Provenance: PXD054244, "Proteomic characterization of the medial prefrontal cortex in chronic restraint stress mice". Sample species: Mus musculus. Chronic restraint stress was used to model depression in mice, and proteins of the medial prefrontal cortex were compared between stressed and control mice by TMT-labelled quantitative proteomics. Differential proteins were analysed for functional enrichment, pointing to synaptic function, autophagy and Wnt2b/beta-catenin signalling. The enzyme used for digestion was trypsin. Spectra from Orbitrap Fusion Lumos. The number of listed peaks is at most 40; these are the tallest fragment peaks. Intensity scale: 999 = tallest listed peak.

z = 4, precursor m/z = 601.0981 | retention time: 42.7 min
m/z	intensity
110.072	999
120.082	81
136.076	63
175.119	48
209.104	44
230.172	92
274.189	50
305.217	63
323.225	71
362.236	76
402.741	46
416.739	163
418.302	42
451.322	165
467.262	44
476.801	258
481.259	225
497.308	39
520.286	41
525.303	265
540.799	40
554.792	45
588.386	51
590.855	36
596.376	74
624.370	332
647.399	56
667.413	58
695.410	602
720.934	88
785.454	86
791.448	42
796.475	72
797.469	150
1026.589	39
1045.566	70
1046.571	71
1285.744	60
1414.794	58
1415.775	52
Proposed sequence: (+304.21)-GYVAHEFILDTRPFK(+304.21) (confidence 99%)
Theoretical neutral mass: 2400.3451 Da | Intensity explained: 77% | Bonds covered: 10 of 14 | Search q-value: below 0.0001 | Protein match: Glycine dehydrogenase (decarboxylating), mitochondrial (Gldc, Q91W43) | Protein positions: 862-876 | Protein's organism: Mus musculus | Measured neutral mass: 2400.363 Da | Residues the ladder does not order: L9-D10, T11-F14
Peaks accounted for: 110.072 imm(H), 120.082 imm(F), 136.076 imm(Y), 209.104 internal AH, 305.217 tag ion, 362.236 b1, 416.739 b5^2+, 451.322 y1, 476.801 y5^2+, 481.259 b6^2+, 497.308 a2, 525.303 b2, 554.792 b7^2+, 590.855 y7^2+, 596.376 a3, 624.370 b3, 647.399 y8^2+, 667.413 a4, 695.410 b4, 720.934 y9^2+, 785.454 y10^2+